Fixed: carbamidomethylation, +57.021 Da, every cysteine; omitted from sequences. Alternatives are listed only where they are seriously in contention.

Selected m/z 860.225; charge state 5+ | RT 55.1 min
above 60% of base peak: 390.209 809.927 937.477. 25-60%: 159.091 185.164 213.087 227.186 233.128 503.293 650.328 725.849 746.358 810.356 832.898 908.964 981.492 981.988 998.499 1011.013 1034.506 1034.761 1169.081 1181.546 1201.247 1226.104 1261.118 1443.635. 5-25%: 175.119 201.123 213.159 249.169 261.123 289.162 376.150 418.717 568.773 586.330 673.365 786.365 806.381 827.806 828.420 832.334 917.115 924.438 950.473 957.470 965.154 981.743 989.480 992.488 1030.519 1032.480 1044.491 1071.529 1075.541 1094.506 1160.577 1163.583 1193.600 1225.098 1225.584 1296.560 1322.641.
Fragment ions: 390.209 y(4) | 503.293 y(5) | 650.328 y(6) | 810.356 y(7) | 832.898 b(15)(2+) | 1181.546 y(11) | 233.128 a(2) | 725.849 b(13)(2+) | 1443.635 y(13) | 746.358 y(7)-CH4SO | 1296.560 y(12) | 376.150 b(3) | 1032.480 y(18)(2+) | 289.162 y(3) | 1225.098 y(22)(2+) | 992.488 y(27)(3+) | 418.717 b(7)(2+) | 261.123 b(2) | 924.438 y(16)(2+) | 586.330 y(6)-CH4SO | 1322.641 b(12) | 1094.506 y(10) | 673.365 int. PDPLIH | 175.119 y(1) | 568.773 b(10)(2+) | 786.365 y(14)(2+)
Best hit: YPDPLIHANDSVQVDIASGKITDYIKFDSGNLCM[Oxidation]ITGGR
Reliability: 99%
PTMs: oxidation on M34; Elemental formula: C187H294N50O62S2; Share of listed intensity explained: 39%; Bond coverage: 21 of 38; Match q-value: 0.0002; Source protein: Small ribosomal subunit protein eS4 (RpS4, P41042); Protein positions: 149-187; Species: Drosophila melanogaster; Neutral mass: 4296.089 Da

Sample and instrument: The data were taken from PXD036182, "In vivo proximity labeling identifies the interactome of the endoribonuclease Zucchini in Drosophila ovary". Source organism: Drosophila melanogaster. Sample details: material: ovary; extract: streptavidin-enriched biotinylated peptides. Digestion protease: trypsin. These are HCD spectra acquired on Orbitrap Eclipse.